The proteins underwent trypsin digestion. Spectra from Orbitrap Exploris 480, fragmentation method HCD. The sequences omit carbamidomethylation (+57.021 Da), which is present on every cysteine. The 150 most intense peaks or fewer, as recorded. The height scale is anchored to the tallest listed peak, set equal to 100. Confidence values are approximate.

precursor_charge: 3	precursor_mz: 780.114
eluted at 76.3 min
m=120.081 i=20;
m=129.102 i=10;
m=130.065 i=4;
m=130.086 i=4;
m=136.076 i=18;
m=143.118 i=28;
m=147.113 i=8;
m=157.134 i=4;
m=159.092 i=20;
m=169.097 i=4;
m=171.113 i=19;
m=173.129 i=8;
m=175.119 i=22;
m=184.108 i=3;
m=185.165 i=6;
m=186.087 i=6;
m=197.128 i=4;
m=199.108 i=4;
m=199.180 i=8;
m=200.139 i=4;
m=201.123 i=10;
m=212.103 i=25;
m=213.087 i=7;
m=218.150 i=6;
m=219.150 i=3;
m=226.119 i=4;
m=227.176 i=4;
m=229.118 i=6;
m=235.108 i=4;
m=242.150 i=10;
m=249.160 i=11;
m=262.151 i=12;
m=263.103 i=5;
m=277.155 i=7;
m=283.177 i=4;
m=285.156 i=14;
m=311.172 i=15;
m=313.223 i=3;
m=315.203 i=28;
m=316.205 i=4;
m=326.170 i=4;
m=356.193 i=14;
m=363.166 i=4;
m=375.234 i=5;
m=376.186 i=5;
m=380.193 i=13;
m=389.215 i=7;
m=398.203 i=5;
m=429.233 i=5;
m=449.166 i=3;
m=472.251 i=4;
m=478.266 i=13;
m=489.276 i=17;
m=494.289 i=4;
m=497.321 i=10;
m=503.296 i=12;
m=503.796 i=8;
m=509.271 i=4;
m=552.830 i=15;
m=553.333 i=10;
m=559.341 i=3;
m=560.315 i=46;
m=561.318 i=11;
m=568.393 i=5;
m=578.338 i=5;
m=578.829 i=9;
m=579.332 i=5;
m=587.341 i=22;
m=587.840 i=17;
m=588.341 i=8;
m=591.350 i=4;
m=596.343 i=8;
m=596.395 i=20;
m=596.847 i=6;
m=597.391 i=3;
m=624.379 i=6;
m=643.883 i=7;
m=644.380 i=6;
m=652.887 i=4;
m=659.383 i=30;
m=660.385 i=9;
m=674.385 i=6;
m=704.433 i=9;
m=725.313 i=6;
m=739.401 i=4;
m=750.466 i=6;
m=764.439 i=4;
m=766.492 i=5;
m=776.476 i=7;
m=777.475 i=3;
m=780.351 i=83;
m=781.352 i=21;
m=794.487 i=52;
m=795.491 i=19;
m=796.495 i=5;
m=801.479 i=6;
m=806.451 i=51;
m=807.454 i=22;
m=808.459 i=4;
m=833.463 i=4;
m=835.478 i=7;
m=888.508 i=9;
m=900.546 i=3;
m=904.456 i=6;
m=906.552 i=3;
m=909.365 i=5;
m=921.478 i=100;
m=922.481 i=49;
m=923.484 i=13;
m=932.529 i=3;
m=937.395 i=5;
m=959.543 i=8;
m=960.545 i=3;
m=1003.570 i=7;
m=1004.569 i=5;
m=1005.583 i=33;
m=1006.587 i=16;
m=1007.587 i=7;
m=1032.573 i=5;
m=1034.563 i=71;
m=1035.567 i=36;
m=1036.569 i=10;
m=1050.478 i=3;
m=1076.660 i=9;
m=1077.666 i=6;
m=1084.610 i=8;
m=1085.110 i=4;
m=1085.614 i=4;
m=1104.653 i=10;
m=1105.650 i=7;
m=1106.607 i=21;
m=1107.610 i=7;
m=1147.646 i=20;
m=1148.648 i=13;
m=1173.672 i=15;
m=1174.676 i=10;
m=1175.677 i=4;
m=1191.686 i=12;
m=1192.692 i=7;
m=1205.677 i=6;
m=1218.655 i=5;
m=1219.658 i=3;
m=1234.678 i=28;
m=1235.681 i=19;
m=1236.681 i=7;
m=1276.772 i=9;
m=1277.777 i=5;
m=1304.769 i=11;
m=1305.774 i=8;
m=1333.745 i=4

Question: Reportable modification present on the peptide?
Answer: Negative.

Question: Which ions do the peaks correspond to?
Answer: [(120.081, "immonium F"), (143.118, "a2"), (171.113, "b2"), (173.129, "internal-SL-CO"), (175.119, "y1"), (184.108, "internal-PN-CO"), (186.087, "internal-AN"), (197.128, "internal-VP"), (199.108, "internal-PT"), (199.180, "internal-LI-CO"), (201.123, "internal-SL"), (212.103, "internal-PN"), (227.176, "internal-LI"), (229.118, "internal-ID"), (235.108, "internal-DF-CO"), (242.150, "b3"), (249.160, "b5++"), (262.151, "y2"), (263.103, "internal-DF"), (285.156, "internal-VAN"), (311.172, "internal-PNV"), (375.234, "y3"), (376.186, "internal-IDF"), (398.203, "internal-PNVS"), (429.233, "internal-SLID"), (472.251, "y4-NH3"), (489.276, "y4"), (494.289, "b10-H2O++"), (497.321, "b5"), (503.296, "b10++"), (503.796, "b10++ 13C"), (509.271, "y9-NH3++"), (552.830, "b11++"), (553.333, "b11++ 13C"), (560.315, "y5"), (561.318, "y5 13C"), (587.341, "b12-H2O++"), (587.840, "b12-H2O++ 13C"), (588.341, "b12-H2O++ 13C2"), (596.343, "b12++"), (596.847, "b12++ 13C"), (643.883, "b13-H2O++"), (644.380, "b13-H2O++ 13C"), (652.887, "b13++"), (659.383, "y6"), (660.385, "y6 13C"), (766.492, "a8"), (776.476, "b8-H2O"), (777.475, "b8-H2O 13C"), (794.487, "b8"), (795.491, "b8 13C"), (796.495, "b8 13C2"), (806.451, "y7"), (807.454, "y7 13C"), (808.459, "y7 13C2"), (904.456, "y8-NH3"), (921.478, "y8"), (922.481, "y8 13C"), (923.484, "y8 13C2"), (1005.583, "b10"), (1006.587, "b10 13C"), (1007.587, "b10 13C2"), (1034.563, "y9"), (1035.567, "y9 13C"), (1036.569, "y9 13C2"), (1076.660, "a11"), (1077.666, "a11 13C"), (1084.610, "y20++"), (1085.110, "y20++ 13C"), (1085.614, "y20++ 13C2"), (1104.653, "b11"), (1105.650, "b11 13C"), (1147.646, "y10"), (1148.648, "y10 13C"), (1173.672, "b12-H2O"), (1174.676, "b12-H2O 13C"), (1175.677, "b12-H2O 13C2"), (1191.686, "b12"), (1192.692, "b12 13C"), (1234.678, "y11"), (1235.681, "y11 13C"), (1236.681, "y11 13C2"), (1276.772, "a13"), (1277.777, "a13 13C"), (1304.769, "b13"), (1305.774, "b13 13C"), (1333.745, "y12")]

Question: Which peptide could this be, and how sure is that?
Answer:
  GLAVRVPTPNVSLIDFVANLSR, confident

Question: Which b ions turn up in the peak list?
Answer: b2, b3, b5, b8, b10, b11, b12 and b13.

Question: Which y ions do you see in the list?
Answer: y1, y2, y3, y4, y5, y6, y7, y8, y9, y10, y11, y12 and y20.

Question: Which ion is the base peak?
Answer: The identity of the m/z 921.478 peak is y8: the last 8 residues (DFVANLSR), charge 1+.